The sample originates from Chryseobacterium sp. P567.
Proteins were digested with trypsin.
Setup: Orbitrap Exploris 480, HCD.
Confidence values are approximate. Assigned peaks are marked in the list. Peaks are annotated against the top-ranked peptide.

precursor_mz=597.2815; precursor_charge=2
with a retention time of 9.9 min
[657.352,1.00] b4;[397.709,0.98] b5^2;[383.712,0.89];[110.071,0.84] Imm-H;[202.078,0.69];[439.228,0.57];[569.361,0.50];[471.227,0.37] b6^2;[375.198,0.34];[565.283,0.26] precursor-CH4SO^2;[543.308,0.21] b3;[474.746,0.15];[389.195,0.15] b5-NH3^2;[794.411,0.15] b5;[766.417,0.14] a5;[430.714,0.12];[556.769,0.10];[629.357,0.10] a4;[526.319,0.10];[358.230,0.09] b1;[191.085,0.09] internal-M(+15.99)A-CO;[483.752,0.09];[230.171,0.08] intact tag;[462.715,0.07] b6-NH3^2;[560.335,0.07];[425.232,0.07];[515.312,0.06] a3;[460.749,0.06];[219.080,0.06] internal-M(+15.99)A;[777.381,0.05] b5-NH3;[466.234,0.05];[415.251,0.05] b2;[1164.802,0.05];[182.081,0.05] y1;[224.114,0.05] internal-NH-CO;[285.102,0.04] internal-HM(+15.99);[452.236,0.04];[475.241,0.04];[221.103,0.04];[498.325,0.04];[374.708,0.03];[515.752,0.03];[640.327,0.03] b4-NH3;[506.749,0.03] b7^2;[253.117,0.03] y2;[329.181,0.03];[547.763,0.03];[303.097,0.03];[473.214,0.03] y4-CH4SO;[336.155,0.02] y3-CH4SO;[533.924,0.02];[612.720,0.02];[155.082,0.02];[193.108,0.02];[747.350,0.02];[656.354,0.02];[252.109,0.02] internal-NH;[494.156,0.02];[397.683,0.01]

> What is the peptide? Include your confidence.
(+229.16)-QGQNHM(+15.99)AY (very high, 99%)

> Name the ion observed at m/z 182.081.
The peak at m/z 182.081 belongs to y1, i.e. the last residue (Y), charge 1+.

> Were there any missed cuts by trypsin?
It has none.